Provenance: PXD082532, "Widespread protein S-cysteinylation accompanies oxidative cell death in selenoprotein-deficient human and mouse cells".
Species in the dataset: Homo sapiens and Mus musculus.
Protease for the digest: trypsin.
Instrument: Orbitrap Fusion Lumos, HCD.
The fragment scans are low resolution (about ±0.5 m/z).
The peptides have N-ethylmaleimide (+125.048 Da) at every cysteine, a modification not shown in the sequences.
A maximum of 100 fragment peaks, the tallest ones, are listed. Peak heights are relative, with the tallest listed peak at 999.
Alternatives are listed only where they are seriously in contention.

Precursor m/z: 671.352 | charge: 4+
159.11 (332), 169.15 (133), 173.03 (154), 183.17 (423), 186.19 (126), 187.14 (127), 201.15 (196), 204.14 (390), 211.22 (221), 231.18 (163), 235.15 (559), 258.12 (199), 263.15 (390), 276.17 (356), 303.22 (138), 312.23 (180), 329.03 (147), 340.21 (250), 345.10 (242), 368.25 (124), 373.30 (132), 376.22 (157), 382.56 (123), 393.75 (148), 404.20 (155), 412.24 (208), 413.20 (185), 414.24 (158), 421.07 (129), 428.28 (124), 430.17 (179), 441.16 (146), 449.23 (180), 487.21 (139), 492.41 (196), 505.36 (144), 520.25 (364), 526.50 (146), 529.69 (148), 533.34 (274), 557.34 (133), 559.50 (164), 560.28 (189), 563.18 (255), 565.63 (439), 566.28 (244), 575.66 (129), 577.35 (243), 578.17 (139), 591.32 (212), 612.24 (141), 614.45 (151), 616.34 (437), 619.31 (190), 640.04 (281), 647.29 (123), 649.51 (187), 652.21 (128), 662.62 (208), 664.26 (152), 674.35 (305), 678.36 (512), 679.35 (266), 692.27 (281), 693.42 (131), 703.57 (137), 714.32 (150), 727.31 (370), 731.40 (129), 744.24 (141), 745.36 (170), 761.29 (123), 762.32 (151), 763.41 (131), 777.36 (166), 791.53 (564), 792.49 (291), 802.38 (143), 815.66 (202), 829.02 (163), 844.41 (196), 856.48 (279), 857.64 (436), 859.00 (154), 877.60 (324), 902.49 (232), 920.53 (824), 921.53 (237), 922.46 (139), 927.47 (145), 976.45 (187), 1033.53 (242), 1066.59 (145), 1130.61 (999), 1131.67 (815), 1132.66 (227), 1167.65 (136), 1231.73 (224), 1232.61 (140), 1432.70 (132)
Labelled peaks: y2 at 204.14, y3 at 303.22, y6 at 678.36, y7 at 791.53, y8 at 920.53, y9 at 1033.53, y10 at 1130.61, y11 at 1231.73, y11++ at 616.34, b2 at 263.15, b3 at 449.23, b4 at 520.25, b5 at 591.32, b6 at 692.27, b10 at 976.45, b15++ at 777.36, y2-NH3 at 187.14, y8-H2O at 902.49, b6-H2O at 674.35, b7-H2O at 745.36, b8-H2O at 802.38, a2 at 235.15, Imm-W at 159.11, y6 isotope at 679.35, b6 isotope at 693.42, y7 isotope at 792.49, y8 isotope at 921.53, y10 isotope at 1131.67, y11 isotope at 1232.61
Shortlist:
1. YVWAATAGGVFQSITPIEIDM(+15.99)IVGK [high]
Chemical formula: C124H192N28O36S | Intensity explained: 43% | Bonds covered: 14 of 24 | Protein match: Profilin-2 (PFN2, P35080) | Stretches of unproven order: Y1-V2, A7-V10, F11-I14, D20-I22, G24-K25